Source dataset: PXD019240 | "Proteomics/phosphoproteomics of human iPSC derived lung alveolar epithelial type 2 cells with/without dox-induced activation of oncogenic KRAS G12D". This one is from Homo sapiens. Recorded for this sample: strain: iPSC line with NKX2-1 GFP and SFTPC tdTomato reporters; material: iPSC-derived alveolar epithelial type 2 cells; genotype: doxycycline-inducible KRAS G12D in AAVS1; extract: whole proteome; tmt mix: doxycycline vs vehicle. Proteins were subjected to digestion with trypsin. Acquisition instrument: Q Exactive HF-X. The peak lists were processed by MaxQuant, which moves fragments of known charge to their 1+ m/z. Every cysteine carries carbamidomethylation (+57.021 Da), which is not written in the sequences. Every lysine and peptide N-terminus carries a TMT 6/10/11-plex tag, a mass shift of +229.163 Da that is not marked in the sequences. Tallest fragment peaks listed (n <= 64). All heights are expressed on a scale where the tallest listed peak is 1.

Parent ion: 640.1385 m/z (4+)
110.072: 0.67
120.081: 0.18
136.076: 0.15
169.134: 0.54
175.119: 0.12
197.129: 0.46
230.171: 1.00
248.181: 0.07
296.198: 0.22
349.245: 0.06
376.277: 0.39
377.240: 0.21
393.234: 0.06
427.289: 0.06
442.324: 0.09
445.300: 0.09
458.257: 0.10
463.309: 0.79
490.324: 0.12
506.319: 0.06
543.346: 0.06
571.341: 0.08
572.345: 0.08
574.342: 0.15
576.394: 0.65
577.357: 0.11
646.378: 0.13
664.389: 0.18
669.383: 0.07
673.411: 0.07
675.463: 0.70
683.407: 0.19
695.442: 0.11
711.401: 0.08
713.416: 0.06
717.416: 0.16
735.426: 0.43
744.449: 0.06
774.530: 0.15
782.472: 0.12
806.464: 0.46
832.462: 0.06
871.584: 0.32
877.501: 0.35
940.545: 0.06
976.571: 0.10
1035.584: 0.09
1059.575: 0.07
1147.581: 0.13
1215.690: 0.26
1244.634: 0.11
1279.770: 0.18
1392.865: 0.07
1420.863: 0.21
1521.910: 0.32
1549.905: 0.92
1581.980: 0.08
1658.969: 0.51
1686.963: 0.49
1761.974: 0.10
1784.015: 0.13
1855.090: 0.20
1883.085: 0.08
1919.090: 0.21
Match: FLSSAAAVSKEHPVVISK
Assignment confidence: almost certain
Chemical formula: C109[13C]12H200N25[15N]3O31 | Calculated mass: 2556.5248 Da | Mass error: +0.0 ppm | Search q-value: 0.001 | Residues whose order the peaks leave open: S9-K10
Explained peaks:
110.072: 0.67 = Imm-H
120.081: 0.18 = Imm-F
136.076: 0.15 = none
169.134: 0.54 = internal-PV-CO
175.119: 0.12 = none
197.129: 0.46 = internal-PV
230.171: 1.00 = whole tag
248.181: 0.07 = none
296.198: 0.22 = internal-PVV
349.245: 0.06 = a1
376.277: 0.39 = y1
377.240: 0.21 = b1
393.234: 0.06 = none
427.289: 0.06 = y6-H2O++
442.324: 0.09 = none
445.300: 0.09 = y2-H2O
458.257: 0.10 = none
463.309: 0.79 = y2
490.324: 0.12 = b2
506.319: 0.06 = none
543.346: 0.06 = none
571.341: 0.08 = none
572.345: 0.08 = none
574.342: 0.15 = internal-SKE
576.394: 0.65 = y3
577.357: 0.11 = b3
646.378: 0.13 = b4-H2O
664.389: 0.18 = b4
669.383: 0.07 = none
673.411: 0.07 = internal-VSKE
675.463: 0.70 = y4
683.407: 0.19 = none
695.442: 0.11 = none
711.401: 0.08 = internal-SKEH
713.416: 0.06 = none
717.416: 0.16 = b5-H2O
735.426: 0.43 = b5
744.449: 0.06 = none
774.530: 0.15 = y5
782.472: 0.12 = none
806.464: 0.46 = b6
832.462: 0.06 = none
871.584: 0.32 = y6
877.501: 0.35 = b7
940.545: 0.06 = none
976.571: 0.10 = b8
1035.584: 0.09 = none
1059.575: 0.07 = none
1147.581: 0.13 = none
1215.690: 0.26 = none
1244.634: 0.11 = none
1279.770: 0.18 = none
1392.865: 0.07 = a10
1420.863: 0.21 = b10
1521.910: 0.32 = a11
1549.905: 0.92 = b11
1581.980: 0.08 = y10
1658.969: 0.51 = a12
1686.963: 0.49 = b12
1761.974: 0.10 = none
1784.015: 0.13 = b13
1855.090: 0.20 = a14
1883.085: 0.08 = b14
1919.090: 0.21 = none